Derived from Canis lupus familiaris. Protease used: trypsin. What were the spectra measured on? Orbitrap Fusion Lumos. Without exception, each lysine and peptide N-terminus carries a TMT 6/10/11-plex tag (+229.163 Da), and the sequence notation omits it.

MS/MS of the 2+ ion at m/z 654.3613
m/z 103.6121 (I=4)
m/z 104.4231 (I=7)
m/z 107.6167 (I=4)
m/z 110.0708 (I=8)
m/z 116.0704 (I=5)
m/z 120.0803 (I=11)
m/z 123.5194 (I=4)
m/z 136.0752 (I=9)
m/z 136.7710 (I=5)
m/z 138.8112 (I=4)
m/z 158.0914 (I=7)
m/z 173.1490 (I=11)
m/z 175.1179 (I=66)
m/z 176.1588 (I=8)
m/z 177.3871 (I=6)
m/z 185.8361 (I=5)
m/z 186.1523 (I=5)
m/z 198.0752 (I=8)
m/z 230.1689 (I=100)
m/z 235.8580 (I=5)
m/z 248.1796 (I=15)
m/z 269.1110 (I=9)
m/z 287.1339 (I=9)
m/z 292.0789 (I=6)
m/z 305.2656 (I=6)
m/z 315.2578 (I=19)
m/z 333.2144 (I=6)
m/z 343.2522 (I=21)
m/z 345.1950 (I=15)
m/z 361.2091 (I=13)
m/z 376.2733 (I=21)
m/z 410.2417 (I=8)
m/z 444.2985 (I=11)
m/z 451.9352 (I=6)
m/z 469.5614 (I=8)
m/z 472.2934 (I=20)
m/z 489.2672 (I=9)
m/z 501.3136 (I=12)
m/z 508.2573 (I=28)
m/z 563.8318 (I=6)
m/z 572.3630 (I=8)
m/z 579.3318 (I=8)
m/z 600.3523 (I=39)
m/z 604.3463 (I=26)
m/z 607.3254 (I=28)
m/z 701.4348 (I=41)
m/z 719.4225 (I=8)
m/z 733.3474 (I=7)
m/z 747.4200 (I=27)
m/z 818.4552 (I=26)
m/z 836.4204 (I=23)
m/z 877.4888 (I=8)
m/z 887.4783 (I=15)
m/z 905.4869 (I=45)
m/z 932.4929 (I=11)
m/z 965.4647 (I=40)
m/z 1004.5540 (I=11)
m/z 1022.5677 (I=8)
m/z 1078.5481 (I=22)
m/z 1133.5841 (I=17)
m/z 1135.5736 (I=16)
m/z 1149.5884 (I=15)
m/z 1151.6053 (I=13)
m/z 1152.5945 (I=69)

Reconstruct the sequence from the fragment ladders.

Precursor record: m/z 654.3613 | charge 2+ | neutral mass 1306.708 Da.

From a start of water plus a proton (19.018), the y ions read from the C-terminal end:
y1 175.1179: +156.1001 = R
y ion 836.4204: +661.3025 = an open gap
y ion 965.4647: +129.0443 = E
Final y -> MH+: 342.25 = L/I with the terminal +229.16

b ions read from the N-terminal end; the starting point is a proton (1.007):
b1 343.2522: +342.2449 = L/I with the terminal +229.16
b2 472.2934: +129.0412 = E
b3 600.3523: +128.0589 = Q
b4 747.4200: +147.0677 = F
b5 818.4552: +71.0352 = A
b6 905.4869: +87.0317 = S
b7 1004.5540: +99.0671 = V
Spacing between the final b ion and MH+ minus water: 285.15 = tentatively E + R, or V + W, order unknown

From b 1004.5540, y 175.1179 and the neutral mass: 129.05 = E

Sequence matched: IEQFASVER (theoretical mass 1306.708 Da). The steps do not tell L from I, so the letters chosen there are not shown by the ladders.

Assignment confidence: 0.99
Peaks accounted for: F immonium = 120.0803 | y1-NH3+ = 158.0914 | y1+ = 175.1179 | tag ion = 230.1689 | y2-NH3+ = 287.1339 | a1+ = 315.2578 | b1+ = 343.2522 | a2+ = 444.2985 | b2+ = 472.2934 | b3+ = 600.3523 | a4+ = 719.4225 | b4+ = 747.4200 | b5+ = 818.4552 | y7+ = 836.4204 | a6+ = 877.4888 | b6-H2O+ = 887.4783 | b6+ = 905.4869 | y8+ = 965.4647 | b7+ = 1004.5540